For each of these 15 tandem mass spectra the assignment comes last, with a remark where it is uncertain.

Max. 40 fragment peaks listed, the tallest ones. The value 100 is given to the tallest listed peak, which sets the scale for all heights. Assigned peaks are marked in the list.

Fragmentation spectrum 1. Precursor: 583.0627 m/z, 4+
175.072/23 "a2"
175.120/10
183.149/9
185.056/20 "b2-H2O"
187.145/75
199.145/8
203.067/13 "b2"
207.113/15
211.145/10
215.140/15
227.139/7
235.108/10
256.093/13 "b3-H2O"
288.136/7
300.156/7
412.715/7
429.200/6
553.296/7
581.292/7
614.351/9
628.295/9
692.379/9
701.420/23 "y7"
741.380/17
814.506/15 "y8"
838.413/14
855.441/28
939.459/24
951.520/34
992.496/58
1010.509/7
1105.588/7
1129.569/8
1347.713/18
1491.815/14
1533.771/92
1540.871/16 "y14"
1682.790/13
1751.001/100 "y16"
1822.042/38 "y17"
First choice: DSASFAPLHNPAH[Carbamidomethyl]LIGIAEALK, very low; DSASFAPLH[Carbamidomethyl]NPAHLIGIAEALK, very low
The peaks do not settle the modification site.

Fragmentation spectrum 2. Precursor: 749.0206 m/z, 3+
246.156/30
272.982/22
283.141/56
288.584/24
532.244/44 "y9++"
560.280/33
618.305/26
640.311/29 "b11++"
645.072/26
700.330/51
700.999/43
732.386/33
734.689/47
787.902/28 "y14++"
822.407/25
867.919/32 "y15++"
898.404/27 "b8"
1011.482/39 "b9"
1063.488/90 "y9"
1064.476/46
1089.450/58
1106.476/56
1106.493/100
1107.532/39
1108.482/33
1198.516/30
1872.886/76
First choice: FPEHC[Carbamidomethyl]GIGIK[Carbamyl]PC[Carbamidomethyl]SEEGTKR, low

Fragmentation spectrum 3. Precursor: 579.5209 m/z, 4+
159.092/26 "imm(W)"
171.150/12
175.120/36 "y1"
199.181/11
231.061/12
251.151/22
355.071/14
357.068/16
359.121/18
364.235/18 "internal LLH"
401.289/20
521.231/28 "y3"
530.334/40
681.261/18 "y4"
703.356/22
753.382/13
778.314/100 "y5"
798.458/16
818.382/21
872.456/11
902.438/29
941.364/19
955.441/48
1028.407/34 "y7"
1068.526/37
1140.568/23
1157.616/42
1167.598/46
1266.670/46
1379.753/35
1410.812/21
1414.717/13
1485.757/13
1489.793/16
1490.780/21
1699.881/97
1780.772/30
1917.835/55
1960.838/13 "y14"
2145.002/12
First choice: GALLHVEK[Carbamyl]MQHSYPC[Carbamidomethyl]C[Carbamidomethyl]WR, very low; [Carbamyl]-GALLHVEKMQHSYPC[Carbamidomethyl]C[Carbamidomethyl]WR, very low
The peaks do not settle the modification site.

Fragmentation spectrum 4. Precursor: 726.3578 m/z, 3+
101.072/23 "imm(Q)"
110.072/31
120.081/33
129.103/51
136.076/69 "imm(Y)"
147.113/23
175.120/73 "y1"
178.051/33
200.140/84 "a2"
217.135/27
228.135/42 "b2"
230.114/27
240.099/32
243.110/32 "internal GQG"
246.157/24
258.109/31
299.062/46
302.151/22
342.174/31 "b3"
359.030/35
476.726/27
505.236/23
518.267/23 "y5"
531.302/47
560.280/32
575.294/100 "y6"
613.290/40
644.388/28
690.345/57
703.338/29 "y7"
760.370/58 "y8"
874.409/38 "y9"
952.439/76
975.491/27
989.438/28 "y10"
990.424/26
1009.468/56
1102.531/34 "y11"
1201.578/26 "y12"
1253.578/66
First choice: NLNQ[Deamidated]VDKYVLDNGQGGTGQR, very low; NLN[Deamidated]QVDKYVLDNGQGGTGQR, very low; NLNQVDKYVLDNGQGGTGQR as its M+1 isotope, very low; NLNQVDKYVLDN[Deamidated]GQGGTGQR, very low
Protein's organism: Enterobacter cloacae

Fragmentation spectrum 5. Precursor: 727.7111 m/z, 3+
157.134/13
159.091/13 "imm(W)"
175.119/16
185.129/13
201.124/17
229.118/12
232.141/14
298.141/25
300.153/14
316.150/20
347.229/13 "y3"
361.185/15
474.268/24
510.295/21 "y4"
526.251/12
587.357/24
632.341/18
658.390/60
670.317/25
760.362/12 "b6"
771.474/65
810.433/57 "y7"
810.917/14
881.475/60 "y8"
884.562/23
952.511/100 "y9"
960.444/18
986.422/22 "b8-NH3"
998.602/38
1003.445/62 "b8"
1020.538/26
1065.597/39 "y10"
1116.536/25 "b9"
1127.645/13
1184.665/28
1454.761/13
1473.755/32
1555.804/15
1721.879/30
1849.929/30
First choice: SSWK[Carbamyl]EVNELIAASNVYTVK, very low

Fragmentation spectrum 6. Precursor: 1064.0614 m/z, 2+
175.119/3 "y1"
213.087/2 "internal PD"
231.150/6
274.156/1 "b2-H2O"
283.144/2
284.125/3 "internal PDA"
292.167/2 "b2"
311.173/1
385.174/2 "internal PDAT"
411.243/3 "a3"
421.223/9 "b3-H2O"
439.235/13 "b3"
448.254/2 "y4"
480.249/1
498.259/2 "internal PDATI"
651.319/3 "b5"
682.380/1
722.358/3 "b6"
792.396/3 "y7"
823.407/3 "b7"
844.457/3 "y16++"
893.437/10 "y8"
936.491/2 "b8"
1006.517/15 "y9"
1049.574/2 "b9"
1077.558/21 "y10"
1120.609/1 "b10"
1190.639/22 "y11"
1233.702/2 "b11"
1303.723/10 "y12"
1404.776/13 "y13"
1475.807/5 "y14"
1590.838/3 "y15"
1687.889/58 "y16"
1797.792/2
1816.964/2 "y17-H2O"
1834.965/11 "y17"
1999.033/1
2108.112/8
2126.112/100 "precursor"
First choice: KYFPDATILALTTNETTAR as its M+1 isotope, very high
Modifications: none
Calculated mass: 2125.1055 Da
Bond coverage: 13 of 18

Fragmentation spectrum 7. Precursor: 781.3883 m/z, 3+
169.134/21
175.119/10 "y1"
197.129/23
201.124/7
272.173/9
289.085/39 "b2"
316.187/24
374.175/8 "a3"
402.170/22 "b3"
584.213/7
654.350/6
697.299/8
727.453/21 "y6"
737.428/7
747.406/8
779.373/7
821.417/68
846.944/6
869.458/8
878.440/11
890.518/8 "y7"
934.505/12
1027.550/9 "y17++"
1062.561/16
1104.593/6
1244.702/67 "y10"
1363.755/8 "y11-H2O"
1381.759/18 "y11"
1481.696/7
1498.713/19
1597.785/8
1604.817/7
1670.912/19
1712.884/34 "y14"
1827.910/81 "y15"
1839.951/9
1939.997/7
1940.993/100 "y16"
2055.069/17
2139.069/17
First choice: [Formyl]-EMLLDAMEHPEKYPQLTIR, high
Modifications: formylation on the N-terminus
Calculated mass: 2341.1446 Da
Bond coverage: 9 of 18

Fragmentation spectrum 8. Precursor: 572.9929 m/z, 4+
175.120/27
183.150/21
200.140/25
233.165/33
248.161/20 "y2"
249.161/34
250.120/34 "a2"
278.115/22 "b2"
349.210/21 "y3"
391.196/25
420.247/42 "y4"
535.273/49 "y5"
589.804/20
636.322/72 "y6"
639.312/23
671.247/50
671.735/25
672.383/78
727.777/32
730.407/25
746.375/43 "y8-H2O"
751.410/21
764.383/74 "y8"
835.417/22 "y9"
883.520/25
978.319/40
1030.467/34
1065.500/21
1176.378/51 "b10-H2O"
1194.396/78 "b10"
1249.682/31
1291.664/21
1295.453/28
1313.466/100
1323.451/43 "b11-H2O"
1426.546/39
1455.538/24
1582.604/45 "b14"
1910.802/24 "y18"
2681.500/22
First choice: NYTPYEGDESFLAGATDATTK, carrying a calcium ion in place of two protons (+37.947 Da) at an undetermined site, high

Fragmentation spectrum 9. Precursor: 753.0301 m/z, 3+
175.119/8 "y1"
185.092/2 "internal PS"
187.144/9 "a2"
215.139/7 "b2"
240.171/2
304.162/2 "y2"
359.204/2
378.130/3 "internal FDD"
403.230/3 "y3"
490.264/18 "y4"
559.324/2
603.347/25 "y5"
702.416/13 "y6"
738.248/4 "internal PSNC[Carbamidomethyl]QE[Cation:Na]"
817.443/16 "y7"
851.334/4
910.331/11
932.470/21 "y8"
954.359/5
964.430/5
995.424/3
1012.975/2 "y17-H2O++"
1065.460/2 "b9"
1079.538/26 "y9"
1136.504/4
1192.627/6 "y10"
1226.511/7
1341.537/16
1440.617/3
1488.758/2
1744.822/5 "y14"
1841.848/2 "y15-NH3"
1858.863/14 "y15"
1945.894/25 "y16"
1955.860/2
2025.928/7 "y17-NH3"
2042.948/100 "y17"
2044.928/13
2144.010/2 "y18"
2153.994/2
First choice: LTPSNC[Carbamidomethyl]QELLFDDVLSVER and a sodium ion in place of a proton (+21.982 Da), position not fixed by the fragments, high

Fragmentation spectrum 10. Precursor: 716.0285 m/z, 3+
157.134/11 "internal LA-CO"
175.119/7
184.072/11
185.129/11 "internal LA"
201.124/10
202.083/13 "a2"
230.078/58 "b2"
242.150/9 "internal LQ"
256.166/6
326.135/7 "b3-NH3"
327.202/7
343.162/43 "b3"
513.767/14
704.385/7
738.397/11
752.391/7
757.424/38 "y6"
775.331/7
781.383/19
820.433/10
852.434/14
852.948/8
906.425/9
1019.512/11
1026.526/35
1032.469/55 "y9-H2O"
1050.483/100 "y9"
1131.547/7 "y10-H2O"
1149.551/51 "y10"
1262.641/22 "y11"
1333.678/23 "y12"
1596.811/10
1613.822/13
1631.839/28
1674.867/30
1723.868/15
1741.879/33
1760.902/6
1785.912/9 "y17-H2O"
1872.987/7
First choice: NDLQGATLAIVPGDPERVEK with an aluminium ion in place of three protons (+23.958 Da); the site is not settled, low

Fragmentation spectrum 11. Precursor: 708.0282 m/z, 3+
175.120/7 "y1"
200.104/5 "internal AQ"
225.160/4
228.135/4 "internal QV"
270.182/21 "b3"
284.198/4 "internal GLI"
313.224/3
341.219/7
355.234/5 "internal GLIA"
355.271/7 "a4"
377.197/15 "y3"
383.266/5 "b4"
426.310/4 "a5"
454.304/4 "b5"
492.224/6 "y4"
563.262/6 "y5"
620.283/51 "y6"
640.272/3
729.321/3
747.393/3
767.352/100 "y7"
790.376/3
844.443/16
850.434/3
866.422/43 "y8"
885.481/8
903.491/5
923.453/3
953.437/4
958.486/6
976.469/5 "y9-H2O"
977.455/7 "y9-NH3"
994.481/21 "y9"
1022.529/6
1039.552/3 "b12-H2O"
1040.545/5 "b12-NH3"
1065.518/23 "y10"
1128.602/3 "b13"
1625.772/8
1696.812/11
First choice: VGLIAGSGGSSK[Carbamyl]AQVFGADAMR, high
Modifications: carbamylation on K12
Calculated mass: 2121.0637 Da
Bond coverage: 12 of 21

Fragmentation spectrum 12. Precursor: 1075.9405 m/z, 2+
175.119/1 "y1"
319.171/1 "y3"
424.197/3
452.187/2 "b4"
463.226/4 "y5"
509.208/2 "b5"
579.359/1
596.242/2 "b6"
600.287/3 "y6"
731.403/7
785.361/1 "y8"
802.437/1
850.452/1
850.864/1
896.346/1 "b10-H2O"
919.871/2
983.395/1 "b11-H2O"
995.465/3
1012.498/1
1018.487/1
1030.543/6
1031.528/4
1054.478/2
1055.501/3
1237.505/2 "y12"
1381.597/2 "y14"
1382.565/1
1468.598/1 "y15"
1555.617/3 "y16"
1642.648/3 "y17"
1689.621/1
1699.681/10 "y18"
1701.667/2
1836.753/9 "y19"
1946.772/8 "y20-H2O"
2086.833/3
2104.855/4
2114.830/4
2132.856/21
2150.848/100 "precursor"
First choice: GEQHGSSSGSSSS[Formyl]YGQHGSGSR, very low; GEQHGSSSGSS[Formyl]SSYGQHGSGSR, very low; GEQHGSSSGSSS[Formyl]SYGQHGSGSR, very low
The peaks do not settle the modification site.
Protein's organism: Homo sapiens

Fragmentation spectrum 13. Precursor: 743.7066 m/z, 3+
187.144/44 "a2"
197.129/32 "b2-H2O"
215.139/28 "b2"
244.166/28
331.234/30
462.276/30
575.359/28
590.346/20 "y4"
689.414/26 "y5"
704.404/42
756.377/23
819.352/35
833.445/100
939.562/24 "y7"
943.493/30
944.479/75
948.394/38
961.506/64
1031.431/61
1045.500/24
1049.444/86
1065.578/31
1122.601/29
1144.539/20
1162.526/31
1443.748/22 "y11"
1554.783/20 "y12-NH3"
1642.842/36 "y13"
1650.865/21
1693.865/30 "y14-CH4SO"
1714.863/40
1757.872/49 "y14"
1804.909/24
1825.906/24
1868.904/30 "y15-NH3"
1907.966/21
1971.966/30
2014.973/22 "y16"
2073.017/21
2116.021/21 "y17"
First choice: ITEQDAQEM[Oxidation]IDHLVMK[Carbamyl]LR, low

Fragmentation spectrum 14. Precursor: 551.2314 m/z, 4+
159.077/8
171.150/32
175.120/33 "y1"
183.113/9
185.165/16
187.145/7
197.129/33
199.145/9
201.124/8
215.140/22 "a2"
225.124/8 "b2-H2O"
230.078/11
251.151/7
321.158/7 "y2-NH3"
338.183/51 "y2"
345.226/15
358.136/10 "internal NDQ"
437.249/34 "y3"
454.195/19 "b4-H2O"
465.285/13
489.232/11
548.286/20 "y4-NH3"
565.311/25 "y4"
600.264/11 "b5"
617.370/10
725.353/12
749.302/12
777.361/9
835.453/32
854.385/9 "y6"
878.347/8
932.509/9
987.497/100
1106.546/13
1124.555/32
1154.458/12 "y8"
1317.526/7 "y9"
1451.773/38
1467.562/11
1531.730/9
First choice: EINDQVGEYFEEC[Carbamidomethyl]QVYR with an aluminium ion in place of three protons (+23.958 Da); the site is not settled, high

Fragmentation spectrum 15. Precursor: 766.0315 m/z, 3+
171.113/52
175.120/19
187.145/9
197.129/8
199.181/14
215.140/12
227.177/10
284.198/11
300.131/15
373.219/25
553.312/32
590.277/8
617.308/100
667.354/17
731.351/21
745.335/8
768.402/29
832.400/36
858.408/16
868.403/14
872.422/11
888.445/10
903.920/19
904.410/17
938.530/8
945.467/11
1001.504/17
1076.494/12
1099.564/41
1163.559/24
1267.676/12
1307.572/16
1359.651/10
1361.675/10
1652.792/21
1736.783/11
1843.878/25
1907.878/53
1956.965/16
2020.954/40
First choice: no confident match

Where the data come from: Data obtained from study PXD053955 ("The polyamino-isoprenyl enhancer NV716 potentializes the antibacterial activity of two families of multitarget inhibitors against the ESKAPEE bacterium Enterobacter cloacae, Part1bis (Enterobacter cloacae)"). The sample originates from Enterobacter cloacae. Peptides were generated by digestion with trypsin. The experiment used Q Exactive Plus as its mass spectrometer. Peaks come from MaxQuant's processed lists, in which most multiply charged fragments are given as 1+.